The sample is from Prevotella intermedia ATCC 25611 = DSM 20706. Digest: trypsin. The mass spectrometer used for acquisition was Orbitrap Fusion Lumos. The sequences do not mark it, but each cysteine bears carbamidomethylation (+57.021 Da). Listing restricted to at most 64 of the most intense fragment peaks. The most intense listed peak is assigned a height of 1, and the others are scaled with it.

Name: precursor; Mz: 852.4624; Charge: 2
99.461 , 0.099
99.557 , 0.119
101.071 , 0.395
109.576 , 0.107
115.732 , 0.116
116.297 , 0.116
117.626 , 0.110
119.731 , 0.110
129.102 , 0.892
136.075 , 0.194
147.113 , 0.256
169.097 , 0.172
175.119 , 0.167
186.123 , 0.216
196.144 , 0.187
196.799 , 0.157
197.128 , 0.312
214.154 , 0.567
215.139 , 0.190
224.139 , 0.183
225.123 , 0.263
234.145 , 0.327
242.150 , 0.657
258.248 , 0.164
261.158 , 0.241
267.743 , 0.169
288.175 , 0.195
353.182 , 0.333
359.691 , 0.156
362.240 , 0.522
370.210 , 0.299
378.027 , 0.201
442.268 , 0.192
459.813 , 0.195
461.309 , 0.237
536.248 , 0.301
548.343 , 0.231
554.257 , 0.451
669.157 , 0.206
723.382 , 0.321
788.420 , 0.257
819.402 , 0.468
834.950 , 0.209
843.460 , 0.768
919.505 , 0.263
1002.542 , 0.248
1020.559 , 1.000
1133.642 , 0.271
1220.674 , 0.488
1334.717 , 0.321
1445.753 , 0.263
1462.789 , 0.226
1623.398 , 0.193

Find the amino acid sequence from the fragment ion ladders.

Precursor at m/z 852.4624 and 2+, hence neutral mass 1702.910 Da.

We read the y series from the C-terminus, starting from water plus a proton (19.018):
y1 147.113: +128.095 = K
y2 234.145: +87.032 = S
y3 362.240: +128.095 = K
y4 461.309: +99.069 = V
y5 548.343: +87.034 = S
y(n) 919.505: +371.162 = a gap that this step does not resolve
y(n) 1020.559: +101.054 = T
y(n) 1133.642: +113.083 = L/I
y(n) 1220.674: +87.032 = S
y(n) 1334.717: +114.043 = N
y(n) 1462.789: +128.072 = Q
The last y ion falls 241.13 short of MH+, which corresponds to a gap that may be L/I + Q (this step gives no order)

b series | from N-terminus | start H+ (1.007):
b2 242.150: +241.143 = a gap that may be L/I + Q (this step gives no order)
b3 370.210: +128.060 = Q

Putting the steps together: [241.143]QNSLT[371.162]SVKSK. This is not a full sequence. Each L may be isoleucine.

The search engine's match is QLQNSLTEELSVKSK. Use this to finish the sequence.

241.143: QL, 241.143 by calculation
371.162: EEL, 371.169 by calculation
The whole peptide comes to 1702.910 Da, against 1702.910 measured.

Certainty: 99%
Annotated peaks: 147.113 (y1 +K), 234.145 (y2 +S), 362.240 (y3 +K), 461.309 (y4 +V), 548.343 (y5 +S), 919.505 (y8 +EEL), 1020.559 (y9 +T), 1133.642 (y10 +L), 1220.674 (y11 +S), 1334.717 (y12 +N), 1462.789 (y13 +Q), 242.150 (b2 +QL), 370.210 (b3 +Q), 129.102 (y1-H2O), 1002.542 (y9-H2O), 1445.753 (y13-NH3), 723.382 (y13-NH3++), 224.139 (b2-H2O), 225.123 (b2-NH3), 353.182 (b3-NH3), 554.257 (b5-NH3), 101.071 (a1), 214.154 (a2), 843.460 (precursor-H2O++), 197.128 (int LT-H2O), 215.139 (int LT)